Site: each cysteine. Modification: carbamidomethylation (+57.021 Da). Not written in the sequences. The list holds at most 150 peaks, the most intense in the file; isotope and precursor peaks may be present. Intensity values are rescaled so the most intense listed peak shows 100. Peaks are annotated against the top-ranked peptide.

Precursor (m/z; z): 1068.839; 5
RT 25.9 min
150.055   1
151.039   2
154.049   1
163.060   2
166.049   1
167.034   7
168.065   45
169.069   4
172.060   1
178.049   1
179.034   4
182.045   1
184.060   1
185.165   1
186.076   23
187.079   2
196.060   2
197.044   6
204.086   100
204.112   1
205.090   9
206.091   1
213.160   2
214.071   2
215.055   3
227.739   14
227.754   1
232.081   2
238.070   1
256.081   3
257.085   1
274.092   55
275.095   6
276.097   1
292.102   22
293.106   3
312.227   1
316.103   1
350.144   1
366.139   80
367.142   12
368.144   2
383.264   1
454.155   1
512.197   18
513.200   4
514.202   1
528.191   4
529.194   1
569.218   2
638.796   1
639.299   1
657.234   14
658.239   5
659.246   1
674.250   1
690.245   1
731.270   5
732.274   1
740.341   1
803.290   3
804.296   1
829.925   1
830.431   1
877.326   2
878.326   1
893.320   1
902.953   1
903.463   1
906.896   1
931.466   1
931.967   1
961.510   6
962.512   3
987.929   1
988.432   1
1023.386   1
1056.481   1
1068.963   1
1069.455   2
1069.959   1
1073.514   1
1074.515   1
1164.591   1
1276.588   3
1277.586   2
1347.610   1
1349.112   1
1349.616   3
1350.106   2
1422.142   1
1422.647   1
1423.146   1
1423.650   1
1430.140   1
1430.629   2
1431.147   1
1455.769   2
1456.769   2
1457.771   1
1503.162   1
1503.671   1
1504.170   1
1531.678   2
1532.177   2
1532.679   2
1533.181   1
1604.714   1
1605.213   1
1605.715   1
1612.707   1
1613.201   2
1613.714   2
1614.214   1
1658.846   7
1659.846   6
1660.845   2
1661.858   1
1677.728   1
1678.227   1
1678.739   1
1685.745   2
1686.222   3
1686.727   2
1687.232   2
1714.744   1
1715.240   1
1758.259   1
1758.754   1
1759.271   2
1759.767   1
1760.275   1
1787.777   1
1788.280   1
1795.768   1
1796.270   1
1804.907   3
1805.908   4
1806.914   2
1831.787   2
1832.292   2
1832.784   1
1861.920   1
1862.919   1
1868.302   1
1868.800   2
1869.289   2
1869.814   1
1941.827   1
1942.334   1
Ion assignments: 1073.514 (y10+), 213.160 (b2+ +VL), 312.227 (b3+ +V), 383.264 (b4+ +A), 185.165 (a2+), 168.065 (ox HexNAc-2H2O), 186.076 (ox HexNAc-H2O), 204.086 (ox HexNAc), 274.092 (ox NeuAc-H2O), 292.102 (ox NeuAc), 366.139 (ox HexHexNAc), 512.197 (ox HexHexNAcFuc), 528.191 (ox Hex2HexNAc), 657.234 (ox HexHexNAcNeuAc), 829.925 (Y1++), 902.953 (Y1+Fuc++), 1455.769 (Y0+), 1658.846 (Y1+), 1804.907 (Y1+Fuc+), 169.069 (ox HexNAc-2H2O isotope), 187.079 (ox HexNAc-H2O isotope), 205.090 (ox HexNAc isotope), 206.091 (ox HexNAc 2nd isotope), 275.095 (ox NeuAc-H2O isotope), 276.097 (ox NeuAc-H2O 2nd isotope), 293.106 (ox NeuAc isotope), 367.142 (ox HexHexNAc isotope), 368.144 (ox HexHexNAc 2nd isotope), 513.200 (ox HexHexNAcFuc isotope), 514.202 (ox HexHexNAcFuc 2nd isotope), 529.194 (ox Hex2HexNAc isotope), 658.239 (ox HexHexNAcNeuAc isotope), 659.246 (ox HexHexNAcNeuAc 2nd isotope), 830.431 (Y1++ isotope), 1074.515 (y10+ isotope), 1456.769 (Y0+ isotope), 1457.771 (Y0+ 2nd isotope), 1659.846 (Y1+ isotope), 1660.845 (Y1+ 2nd isotope), 1661.858 (Y1+ 3rd isotope), 1805.908 (Y1+Fuc+ isotope), 1806.914 (Y1+Fuc+ 2nd isotope)
Putative peptide: VLVAPPSEEANTTK with an N-glycan of about 3883 Da, composition not settled, taking the precursor as the M+1 isotope peak
Confidence: probable, 90%
Other possibilities: none close
Measured neutral mass: 5339.159 Da

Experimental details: The protease here was trypsin. Precursor fragmentation: HCD.